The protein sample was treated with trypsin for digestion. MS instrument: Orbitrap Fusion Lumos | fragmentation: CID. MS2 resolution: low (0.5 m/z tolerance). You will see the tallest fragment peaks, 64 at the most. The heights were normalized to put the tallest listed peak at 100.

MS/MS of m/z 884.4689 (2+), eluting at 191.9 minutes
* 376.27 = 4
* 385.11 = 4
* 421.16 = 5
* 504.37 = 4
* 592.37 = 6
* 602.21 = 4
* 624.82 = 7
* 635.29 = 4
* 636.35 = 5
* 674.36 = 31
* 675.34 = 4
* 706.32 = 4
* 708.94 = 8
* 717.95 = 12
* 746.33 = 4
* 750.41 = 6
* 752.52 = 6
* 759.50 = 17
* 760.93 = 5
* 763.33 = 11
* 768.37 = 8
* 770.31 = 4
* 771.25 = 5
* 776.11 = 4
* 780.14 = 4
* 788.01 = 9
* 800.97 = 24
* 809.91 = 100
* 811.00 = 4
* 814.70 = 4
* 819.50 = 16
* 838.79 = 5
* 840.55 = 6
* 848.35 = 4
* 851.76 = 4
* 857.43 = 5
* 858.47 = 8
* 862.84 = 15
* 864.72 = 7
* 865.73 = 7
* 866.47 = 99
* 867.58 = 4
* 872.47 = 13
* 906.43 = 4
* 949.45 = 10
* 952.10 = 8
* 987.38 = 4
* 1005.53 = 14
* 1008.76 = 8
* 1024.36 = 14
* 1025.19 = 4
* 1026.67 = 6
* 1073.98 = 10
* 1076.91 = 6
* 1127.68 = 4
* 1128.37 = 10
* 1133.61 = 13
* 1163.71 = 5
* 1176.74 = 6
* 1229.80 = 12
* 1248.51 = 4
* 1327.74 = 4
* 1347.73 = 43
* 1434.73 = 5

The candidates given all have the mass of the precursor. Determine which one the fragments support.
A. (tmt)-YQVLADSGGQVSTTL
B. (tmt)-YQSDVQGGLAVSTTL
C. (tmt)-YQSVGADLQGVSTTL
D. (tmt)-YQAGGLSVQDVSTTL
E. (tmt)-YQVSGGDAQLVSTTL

Best fit: D

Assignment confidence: 0.99
Fragment ions: 421.16 -> y4; 635.29 -> y6; 763.33 -> y7; 949.45 -> y9; 1176.74 -> y12; 592.37 -> b3; 706.32 -> b5; 819.50 -> b6; 906.43 -> b7; 1005.53 -> b8; 1133.61 -> b9; 1248.51 -> b10; 1347.73 -> b11; 1434.73 -> b12; 746.33 -> y7-NH3; 504.37 -> b2-NH3